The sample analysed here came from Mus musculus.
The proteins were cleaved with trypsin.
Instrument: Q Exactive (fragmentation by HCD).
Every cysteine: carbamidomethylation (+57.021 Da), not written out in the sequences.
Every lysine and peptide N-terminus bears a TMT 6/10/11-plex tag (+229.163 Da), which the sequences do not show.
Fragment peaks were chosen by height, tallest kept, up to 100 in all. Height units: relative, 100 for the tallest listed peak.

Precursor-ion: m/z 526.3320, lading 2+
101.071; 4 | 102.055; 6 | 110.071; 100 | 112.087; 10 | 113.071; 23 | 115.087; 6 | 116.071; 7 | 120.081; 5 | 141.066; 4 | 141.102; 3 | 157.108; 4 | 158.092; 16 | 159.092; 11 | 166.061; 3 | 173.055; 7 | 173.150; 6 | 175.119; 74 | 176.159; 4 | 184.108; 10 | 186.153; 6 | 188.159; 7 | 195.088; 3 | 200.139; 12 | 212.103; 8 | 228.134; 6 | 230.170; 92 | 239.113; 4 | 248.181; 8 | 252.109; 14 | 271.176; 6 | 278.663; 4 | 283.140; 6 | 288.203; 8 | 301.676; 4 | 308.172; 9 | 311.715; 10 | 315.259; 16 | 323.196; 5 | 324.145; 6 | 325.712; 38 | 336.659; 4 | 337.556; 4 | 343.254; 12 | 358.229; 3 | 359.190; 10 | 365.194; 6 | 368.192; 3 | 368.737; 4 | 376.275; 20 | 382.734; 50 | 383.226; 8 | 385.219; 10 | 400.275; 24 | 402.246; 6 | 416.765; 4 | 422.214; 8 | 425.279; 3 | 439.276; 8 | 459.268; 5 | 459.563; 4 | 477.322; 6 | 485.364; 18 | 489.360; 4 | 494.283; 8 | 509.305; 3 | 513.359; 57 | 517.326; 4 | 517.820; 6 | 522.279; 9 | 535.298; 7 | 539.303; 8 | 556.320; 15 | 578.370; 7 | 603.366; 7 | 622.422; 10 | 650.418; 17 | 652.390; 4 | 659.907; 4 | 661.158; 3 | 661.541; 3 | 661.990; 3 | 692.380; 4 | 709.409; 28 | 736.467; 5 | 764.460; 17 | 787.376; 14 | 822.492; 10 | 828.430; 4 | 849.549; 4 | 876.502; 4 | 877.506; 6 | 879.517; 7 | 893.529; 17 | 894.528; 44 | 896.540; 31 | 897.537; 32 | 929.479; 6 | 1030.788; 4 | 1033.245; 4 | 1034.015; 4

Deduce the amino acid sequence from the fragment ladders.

The precursor has m/z 526.3320 and charge 2+, which gives a neutral mass of 1050.649 Da.

From a start of water plus a proton (19.018), the y ions read from the C-terminal end:
y1 175.119: +156.101 = R
y2 288.203: +113.084 = L/I
y3 402.246: +114.043 = N
y4 539.303: +137.057 = H
y5 652.390: +113.087 = L/I
y6 709.409: +57.019 = G
Beyond the last y ion, up to the whole peptide (MH+): 342.25 = L/I with the terminal +229.16

In the b series, reading runs from the N-terminus and begins at a proton (1.007):
b1 343.254: +342.247 = L/I with the terminal +229.16
b2 400.275: +57.021 = G
b3 513.359: +113.084 = L/I
b4 650.418: +137.059 = H
b5 764.460: +114.042 = N
Difference between MH+ less water and the last b ion: 269.19 = a gap, perhaps L/I + R

It matches IGLHNLR, which is 1050.650 Da by calculation. The masses do not tell L from I, so that choice is not read from the ladders.

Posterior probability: 99%
Interpreted peaks: 110.071 [immonium H]; 112.087 [immonium R-NH3]; 157.108 [y1-H2O]; 158.092 [y1-NH3]; 175.119 [y1]; 200.139 [internal-NL-CO]; 228.134 [internal-NL]; 230.170 [cleaved tag]; 252.109 [internal-HN]; 271.176 [y2-NH3]; 288.203 [y2]; 308.172 [internal-GLH]; 315.259 [a1]; 325.712 [b4^2+]; 343.254 [b1]; 365.194 [internal-LHN]; 382.734 [b5^2+]; 385.219 [y3-NH3]; 400.275 [b2]; 402.246 [y3]; 422.214 [internal-GLHN]; 439.276 [b6^2+]; 485.364 [a3]; 513.359 [b3]; 517.326 [parent-H2O^2+]; 517.820 [parent-NH3^2+]; 522.279 [y4-NH3]; 539.303 [y4]; 622.422 [a4]; 650.418 [b4]; 652.390 [y5]; 692.380 [y6-NH3]; 709.409 [y6]; 736.467 [a5]; 764.460 [b5]